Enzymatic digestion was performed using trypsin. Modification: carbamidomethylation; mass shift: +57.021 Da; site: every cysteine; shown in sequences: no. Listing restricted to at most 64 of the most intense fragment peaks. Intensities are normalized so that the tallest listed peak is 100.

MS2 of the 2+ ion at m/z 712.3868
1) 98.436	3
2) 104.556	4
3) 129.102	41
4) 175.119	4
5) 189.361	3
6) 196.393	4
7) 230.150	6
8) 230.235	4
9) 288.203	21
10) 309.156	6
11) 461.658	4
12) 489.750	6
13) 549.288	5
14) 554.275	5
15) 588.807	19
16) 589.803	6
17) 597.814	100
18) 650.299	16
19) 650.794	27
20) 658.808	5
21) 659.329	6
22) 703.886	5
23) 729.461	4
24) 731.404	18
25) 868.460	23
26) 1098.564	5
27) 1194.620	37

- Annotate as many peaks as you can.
  * 175.119 = y1+
* 230.150 = b2+
* 288.203 = y2+
* 549.288 = y9++
* 588.807 = y10-H2O++
* 597.814 = y10++
* 731.404 = y6+
* 868.460 = y7+
* 1194.620 = y10+

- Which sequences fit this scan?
  TKPTQHSVQELR
How sure: high

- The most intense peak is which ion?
  The ion at m/z 597.814 is y10++, corresponding to the last 10 residues (PTQHSVQELR), charge 2+.

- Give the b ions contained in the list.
  b2.

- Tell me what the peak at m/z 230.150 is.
  The peak at m/z 230.150 is assigned to b2+, which represents the first 2 residues (TK), charge 1+.